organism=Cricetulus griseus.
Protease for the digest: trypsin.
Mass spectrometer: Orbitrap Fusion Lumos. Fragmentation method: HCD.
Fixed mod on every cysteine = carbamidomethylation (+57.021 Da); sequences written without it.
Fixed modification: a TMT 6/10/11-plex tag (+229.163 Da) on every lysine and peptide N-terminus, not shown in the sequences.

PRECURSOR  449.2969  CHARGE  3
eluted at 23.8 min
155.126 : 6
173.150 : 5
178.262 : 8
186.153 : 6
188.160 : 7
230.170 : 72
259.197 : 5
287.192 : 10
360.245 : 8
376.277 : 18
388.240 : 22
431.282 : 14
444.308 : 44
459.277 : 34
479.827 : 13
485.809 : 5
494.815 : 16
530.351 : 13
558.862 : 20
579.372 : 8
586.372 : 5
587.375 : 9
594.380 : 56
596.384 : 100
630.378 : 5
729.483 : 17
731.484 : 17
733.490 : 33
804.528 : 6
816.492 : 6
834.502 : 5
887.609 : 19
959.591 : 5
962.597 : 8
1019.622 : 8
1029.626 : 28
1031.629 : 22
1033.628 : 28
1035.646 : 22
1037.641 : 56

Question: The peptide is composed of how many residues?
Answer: Peptide length = 7 residues.

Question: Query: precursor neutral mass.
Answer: 1344.869 Da [(m/z − 1.00728) × 3].

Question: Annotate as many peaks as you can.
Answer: y1 (376.277), y4 (887.609), y4++ (444.308), y5++ (479.827), y6++ (530.351), b1 (287.192), b2 (388.240), b3 (459.277), b6++ (485.809), a1 (259.197), a2 (360.245), a3 (431.282), tag ion (230.170)

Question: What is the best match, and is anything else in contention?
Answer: GTAPGKK
Confidence in the match: confident, 99%

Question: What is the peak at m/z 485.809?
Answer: That's b6++ at m/z 485.809, in other words the first 6 residues (GTAPGK), charge 2+.

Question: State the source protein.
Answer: Junctional adhesion molecule A (H671_5g13759, A0A061I017), residues 294 to 300 (other genes whose proteins hold it: 5).

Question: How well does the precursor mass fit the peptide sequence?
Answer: Error -0.7 ppm vs. calculated m/z 449.2972.

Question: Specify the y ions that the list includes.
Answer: y1, y4, y5 and y6.